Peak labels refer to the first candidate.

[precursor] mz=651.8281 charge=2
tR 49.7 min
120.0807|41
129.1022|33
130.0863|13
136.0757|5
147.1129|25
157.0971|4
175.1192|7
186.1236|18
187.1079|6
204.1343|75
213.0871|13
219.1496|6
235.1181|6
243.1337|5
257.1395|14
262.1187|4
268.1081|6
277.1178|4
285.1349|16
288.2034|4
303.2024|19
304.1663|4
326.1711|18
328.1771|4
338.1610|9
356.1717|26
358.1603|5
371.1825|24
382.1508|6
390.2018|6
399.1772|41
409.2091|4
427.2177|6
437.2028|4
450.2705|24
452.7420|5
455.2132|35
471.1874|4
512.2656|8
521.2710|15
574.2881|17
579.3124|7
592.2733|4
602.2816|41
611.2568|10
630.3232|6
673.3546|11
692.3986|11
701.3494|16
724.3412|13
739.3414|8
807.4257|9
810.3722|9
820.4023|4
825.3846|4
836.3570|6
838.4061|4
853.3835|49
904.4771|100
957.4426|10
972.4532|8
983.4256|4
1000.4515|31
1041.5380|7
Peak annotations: {"120.0807": "imm. F", "129.1022": "y1-H2O+", "130.0863": "y1-NH3+", "147.1129": "y1+", "157.0971": "internal-VG", "186.1236": "y2-H2O+", "187.1079": "y2-NH3+", "204.1343": "y2+", "213.0871": "internal-PD", "235.1181": "internal-HP", "243.1337": "internal-LE", "257.1395": "internal-FH-CO", "262.1187": "b2+", "277.1178": "internal-EF", "285.1349": "internal-FH", "303.2024": "y3+", "304.1663": "internal-FVG", "326.1711": "internal-PDL", "358.1603": "internal-DLE", "371.1825": "a3+", "390.2018": "internal-LEF", "399.1772": "b3+", "450.2705": "y4+", "452.7420": "y8++", "455.2132": "internal-PDLE", "512.2656": "y9-H2O++", "521.2710": "y9++", "579.3124": "y5+", "602.2816": "internal-PDLEF", "611.2568": "b5+", "692.3986": "y6+", "701.3494": "internal-PDLEFV", "724.3412": "b6+", "807.4257": "y7+", "825.3846": "a7+", "853.3835": "b7+", "904.4771": "y8+", "972.4532": "a8+", "1000.4515": "b8+", "1041.5380": "y9+"}
Leading candidate: [+43.0058]-AFHPDLEFVGK
Estimated confidence: confident, 99%
Other possibilities: none
Modifications: carbamylation on the N-terminus | Chemical formula: C61H87N15O17 | Calculated mass: 1301.6404 Da | Precursor error: +0.9 ppm | Explained intensity: 82% | Organism: Homo sapiens | Neutral mass: 1301.642 Da

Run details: Organism(s): Homo sapiens. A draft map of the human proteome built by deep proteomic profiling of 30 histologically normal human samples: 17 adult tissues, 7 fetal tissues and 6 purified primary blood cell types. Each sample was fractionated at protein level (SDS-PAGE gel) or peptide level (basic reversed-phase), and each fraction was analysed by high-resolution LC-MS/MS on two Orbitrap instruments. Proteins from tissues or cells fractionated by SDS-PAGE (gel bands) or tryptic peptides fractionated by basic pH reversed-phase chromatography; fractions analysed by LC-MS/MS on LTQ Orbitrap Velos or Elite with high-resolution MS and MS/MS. Conditions of this sample: clinical group: histologically normal; time: fetal; material: testis; extract: basic reversed-phase peptide fractionation; method: basic reversed-phase fractionation, LTQ Orbitrap Elite; fraction: 05. Enzymatic digestion was performed using trypsin. These are HCD spectra.